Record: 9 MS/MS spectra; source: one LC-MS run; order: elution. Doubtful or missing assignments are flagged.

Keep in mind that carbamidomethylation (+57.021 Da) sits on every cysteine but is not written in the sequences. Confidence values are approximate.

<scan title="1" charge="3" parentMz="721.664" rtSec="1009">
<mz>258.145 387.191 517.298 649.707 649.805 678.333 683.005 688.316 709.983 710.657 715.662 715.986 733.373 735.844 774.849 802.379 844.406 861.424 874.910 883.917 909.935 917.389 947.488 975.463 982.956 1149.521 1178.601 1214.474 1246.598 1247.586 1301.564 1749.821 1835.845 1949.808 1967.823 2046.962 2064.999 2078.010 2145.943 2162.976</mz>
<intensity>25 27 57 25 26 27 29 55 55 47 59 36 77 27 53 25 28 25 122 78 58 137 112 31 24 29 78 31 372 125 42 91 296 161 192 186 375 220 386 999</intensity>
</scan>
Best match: KTS[Phospho]PAQHSPSSNQTDIQEK
Confidence in the match: 85%
Alternatives: KT[Phospho]SPAQHSPSSNQTDIQEK (10%)
The site of the modification is ambiguous.
Formula: C85H140N27O37P
Fragment matches for the leading candidate:
- 258.15: y2-18
- 387.19: y3-17
- 517.30: y4
- 715.66: precursor-18(3+)
- 715.99: precursor-17(3+)
- 733.37: y6
- 735.84: y13(2+)
- 774.85: b15-98(2+)
- 844.41: y7-17
- 861.42: y7
- 874.91: y16-18(2+)
- 883.92: y16(2+)
- 917.39: b8
- 975.46: y8
- 1149.52: y10
- 1246.60: y11
- 1749.82: y16-17
- 1835.85: y17-98
- 2162.98: precursor

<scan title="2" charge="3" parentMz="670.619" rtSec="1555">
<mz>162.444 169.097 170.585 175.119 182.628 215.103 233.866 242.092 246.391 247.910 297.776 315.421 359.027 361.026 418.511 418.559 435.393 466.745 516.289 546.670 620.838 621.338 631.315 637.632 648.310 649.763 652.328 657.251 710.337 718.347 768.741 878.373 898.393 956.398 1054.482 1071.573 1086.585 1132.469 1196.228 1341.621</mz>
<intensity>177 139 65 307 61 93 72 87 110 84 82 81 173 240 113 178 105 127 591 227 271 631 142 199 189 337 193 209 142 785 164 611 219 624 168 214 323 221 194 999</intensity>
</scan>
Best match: VDCTQHYEVCSDNQVR
Confidence in the match: 90%
Formula: C80H124N26O31S2
Fragment matches:
- 175.12: y1
- 215.10: b2
- 516.29: y4
- 631.32: y5
- 718.35: y6
- 878.37: y7
- 1132.47: b9

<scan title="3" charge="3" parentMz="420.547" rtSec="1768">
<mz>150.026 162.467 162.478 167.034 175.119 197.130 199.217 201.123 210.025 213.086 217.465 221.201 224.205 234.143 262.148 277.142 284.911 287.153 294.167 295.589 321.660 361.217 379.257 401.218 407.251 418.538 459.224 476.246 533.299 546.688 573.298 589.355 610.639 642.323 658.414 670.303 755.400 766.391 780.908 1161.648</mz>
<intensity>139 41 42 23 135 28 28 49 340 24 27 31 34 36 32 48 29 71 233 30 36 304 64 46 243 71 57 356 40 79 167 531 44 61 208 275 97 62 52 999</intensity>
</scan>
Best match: RHLLS[Phospho]PDVSR
Confidence in the match: 99%
Formula: C50H87N18O18P
Fragment matches:
- 175.12: y1
- 213.09: int PD
- 262.15: y2
- 277.14: b2-17
- 287.15: y5(2+)
- 294.17: b2
- 321.66: y6-98(2+)
- 361.22: y3
- 379.26: a3
- 401.22: b7-98(2+)
- 407.25: b3
- 459.22: y4-17
- 476.25: y4
- 573.30: y5
- 589.36: b5-98
- 642.32: y6-98
- 670.30: b5-17
- 755.40: y7-98

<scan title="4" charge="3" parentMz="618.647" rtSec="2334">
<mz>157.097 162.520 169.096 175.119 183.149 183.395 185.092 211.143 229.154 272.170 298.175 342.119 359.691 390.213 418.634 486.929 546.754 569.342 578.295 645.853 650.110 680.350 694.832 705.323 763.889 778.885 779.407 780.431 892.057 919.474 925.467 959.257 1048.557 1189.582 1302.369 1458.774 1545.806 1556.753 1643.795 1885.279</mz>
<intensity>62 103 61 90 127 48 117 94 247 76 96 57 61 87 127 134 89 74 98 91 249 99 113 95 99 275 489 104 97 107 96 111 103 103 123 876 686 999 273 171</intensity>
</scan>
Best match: LPSPAGSVKAS[Phospho]PELQHR
Confidence in the match: 85%
Formula: C77H129N24O27P
Fragment matches:
- 157.10: int PS-28
- 169.10: int PA
- 175.12: y1
- 183.15: a2
- 185.09: int PS
- 211.14: b2
- 298.18: b3
- 390.21: y6(2+)
- 645.85: y12-98(2+)
- 694.83: y12(2+)
- 778.89: y14(2+)
- 779.41: y6
- 919.47: y8-98
- 1458.77: y14-98
- 1545.81: y15-98
- 1556.75: y14
- 1643.80: y15

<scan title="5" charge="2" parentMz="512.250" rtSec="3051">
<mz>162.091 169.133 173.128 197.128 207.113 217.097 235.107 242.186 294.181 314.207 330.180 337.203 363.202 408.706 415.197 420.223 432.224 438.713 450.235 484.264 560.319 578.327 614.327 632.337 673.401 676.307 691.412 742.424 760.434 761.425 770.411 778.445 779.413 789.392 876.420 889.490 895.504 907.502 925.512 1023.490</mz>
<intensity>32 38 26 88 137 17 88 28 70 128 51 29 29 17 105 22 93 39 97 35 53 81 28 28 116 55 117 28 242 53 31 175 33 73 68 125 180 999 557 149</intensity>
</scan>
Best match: FSLKSS[Phospho]FK
Confidence in the match: 75%
Alternatives: FSLKS[Phospho]SFK (20%)
The site of the modification is ambiguous.
Fragment matches for the leading candidate:
- 207.11: a2
- 217.10: b2-18
- 235.11: b2
- 294.18: y2
- 330.18: b3-18
- 363.20: y3-98
- 438.71: y7(2+)
- 450.24: y4-98
- 578.33: y5-98
- 632.34: b6-98
- 676.31: y5
- 691.41: y6-98
- 778.45: y7-98
- 779.41: b7-98
- 789.39: y6
- 876.42: y7
- 1023.49: precursor

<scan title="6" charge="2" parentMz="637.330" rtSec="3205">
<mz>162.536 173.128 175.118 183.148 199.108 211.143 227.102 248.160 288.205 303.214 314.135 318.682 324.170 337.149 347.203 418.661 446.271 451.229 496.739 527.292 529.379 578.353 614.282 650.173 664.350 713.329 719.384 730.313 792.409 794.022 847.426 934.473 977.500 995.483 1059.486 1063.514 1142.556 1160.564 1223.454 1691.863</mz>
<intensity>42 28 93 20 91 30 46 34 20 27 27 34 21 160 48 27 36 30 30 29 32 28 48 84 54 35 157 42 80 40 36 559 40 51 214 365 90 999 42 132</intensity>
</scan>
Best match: IPESQSWVTAR
Confidence in the match: 99%
Formula: C56H88N16O18
Fragment matches:
- 175.12: y1
- 183.15: a2
- 199.11: int PE-28
- 211.14: b2
- 227.10: int PE
- 314.14: int PES
- 347.20: y3
- 446.27: y4
- 719.38: y6
- 934.47: y8
- 1063.51: y9
- 1142.56: y10-18
- 1160.56: y10

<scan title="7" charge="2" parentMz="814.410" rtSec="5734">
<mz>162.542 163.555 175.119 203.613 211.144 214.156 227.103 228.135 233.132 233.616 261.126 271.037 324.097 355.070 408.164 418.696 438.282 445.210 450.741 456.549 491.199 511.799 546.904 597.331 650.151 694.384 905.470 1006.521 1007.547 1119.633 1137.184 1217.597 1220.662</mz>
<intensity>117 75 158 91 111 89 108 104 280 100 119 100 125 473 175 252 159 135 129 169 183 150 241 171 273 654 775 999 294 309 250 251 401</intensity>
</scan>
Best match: M[Oxidation]IM[Oxidation]TLTFEGVQAVR
Confidence in the match: 90%
Formula: C70H118N18O22S2
Fragment matches:
- 175.12: y1
- 228.14: int VQ
- 233.13: a2
- 261.13: b2
- 408.16: b3
- 445.21: b4-64
- 491.20: b4-18
- 905.47: y8
- 1006.52: y9
- 1119.63: y10
- 1220.66: y11

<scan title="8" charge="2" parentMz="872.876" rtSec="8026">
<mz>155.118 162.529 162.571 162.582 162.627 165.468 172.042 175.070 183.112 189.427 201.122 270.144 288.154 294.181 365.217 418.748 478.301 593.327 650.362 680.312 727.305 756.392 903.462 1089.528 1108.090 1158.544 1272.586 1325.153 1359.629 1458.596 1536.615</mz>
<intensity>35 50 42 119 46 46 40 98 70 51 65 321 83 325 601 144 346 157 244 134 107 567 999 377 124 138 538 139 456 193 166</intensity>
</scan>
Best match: SSLSNS[Phospho]GEFYDIAFK
Confidence in the match: 98%
Formula: C75H110N17O29P
Fragment matches:
- 175.07: b2
- 183.11: int SL-18
- 201.12: int SL
- 270.14: b3-18
- 288.15: b3
- 294.18: y2
- 365.22: y3
- 478.30: y4
- 593.33: y5
- 680.31: y12-98(2+)
- 756.39: y6
- 903.46: y7
- 1089.53: y9
- 1158.54: y10-98
- 1272.59: y11-98
- 1359.63: y12-98

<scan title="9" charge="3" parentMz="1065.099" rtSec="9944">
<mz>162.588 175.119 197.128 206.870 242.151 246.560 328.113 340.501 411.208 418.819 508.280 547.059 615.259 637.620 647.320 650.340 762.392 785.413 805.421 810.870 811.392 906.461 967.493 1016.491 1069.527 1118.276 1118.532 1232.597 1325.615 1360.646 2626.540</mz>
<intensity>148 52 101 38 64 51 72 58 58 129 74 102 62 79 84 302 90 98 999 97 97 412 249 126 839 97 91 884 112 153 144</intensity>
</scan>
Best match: S[Phospho]AGPEEEES[Phospho]GSEEEILQYYTPAELGYR
Confidence in the match: 30%
Alternatives: S[Phospho]AGPEEEESGS[Phospho]EEEILQYYTPAELGYR (30%); SAGPEEEES[Phospho]GS[Phospho]EEEILQYYTPAELGYR (30%)
The site of the modification is ambiguous.
Fragment matches for the leading candidate:
- 175.12: y1
- 508.28: y4
- 785.41: y13-17(2+)
- 805.42: y7
- 906.46: y8
- 1069.53: y9
- 1232.60: y10
- 1360.65: y11

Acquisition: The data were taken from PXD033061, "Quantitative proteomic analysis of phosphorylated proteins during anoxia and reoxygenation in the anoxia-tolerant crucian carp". Sample species: Carassius carassius. Sample conditions: material: brain; extract: phosphopeptides (TiO2 enrichment). The proteins underwent trypsin digestion. The instrument used was Q Exactive.